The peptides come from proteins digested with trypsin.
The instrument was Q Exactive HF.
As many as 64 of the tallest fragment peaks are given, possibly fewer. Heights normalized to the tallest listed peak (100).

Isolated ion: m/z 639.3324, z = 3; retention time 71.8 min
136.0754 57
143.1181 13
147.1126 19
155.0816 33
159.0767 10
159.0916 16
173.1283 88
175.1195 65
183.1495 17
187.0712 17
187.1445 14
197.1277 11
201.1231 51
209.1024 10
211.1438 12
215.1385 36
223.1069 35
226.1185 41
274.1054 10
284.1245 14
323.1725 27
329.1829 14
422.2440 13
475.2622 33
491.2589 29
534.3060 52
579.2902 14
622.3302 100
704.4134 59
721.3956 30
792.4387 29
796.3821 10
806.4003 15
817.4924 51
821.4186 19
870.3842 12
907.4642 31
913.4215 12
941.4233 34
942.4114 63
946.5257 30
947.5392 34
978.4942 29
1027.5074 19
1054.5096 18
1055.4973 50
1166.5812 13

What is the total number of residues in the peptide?
18 amino acid residues.

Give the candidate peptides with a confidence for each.
SLQPPQVSTADAVFNVSR
Estimated confidence: 99%
Could also be: none

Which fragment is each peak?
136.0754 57 unassigned
143.1181 13 unassigned
147.1126 19 unassigned
155.0816 33 unassigned
159.0767 10 unassigned
159.0916 16 unassigned
173.1283 88 a2
175.1195 65 y1
183.1495 17 unassigned
187.0712 17 unassigned
187.1445 14 unassigned
197.1277 11 unassigned
201.1231 51 b2
209.1024 10 unassigned
211.1438 12 unassigned
215.1385 36 unassigned
223.1069 35 unassigned
226.1185 41 unassigned
274.1054 10 unassigned
284.1245 14 unassigned
323.1725 27 internal QPP
329.1829 14 b3
422.2440 13 unassigned
475.2622 33 y4
491.2589 29 unassigned
534.3060 52 unassigned
579.2902 14 unassigned
622.3302 100 y5
704.4134 59 unassigned
721.3956 30 y6
792.4387 29 y7
796.3821 10 unassigned
806.4003 15 unassigned
817.4924 51 unassigned
821.4186 19 unassigned
870.3842 12 unassigned
907.4642 31 y8
913.4215 12 unassigned
941.4233 34 unassigned
942.4114 63 unassigned
946.5257 30 unassigned
947.5392 34 unassigned
978.4942 29 y9
1027.5074 19 unassigned
1054.5096 18 unassigned
1055.4973 50 unassigned
1166.5812 13 y11

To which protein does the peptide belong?
Homoserine kinase (thrB, A0AAJ5V917, Microbacterium maritypicum), residues 198 to 215.

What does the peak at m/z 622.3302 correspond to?
That peak, m/z 622.3302, is y5: the last 5 residues (FNVSR), charge 1+.

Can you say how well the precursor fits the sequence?
The theoretical m/z is 639.3339, which gives an error of -2.4 ppm.

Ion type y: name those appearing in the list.
y1, y4, y5, y6, y7, y8, y9 and y11.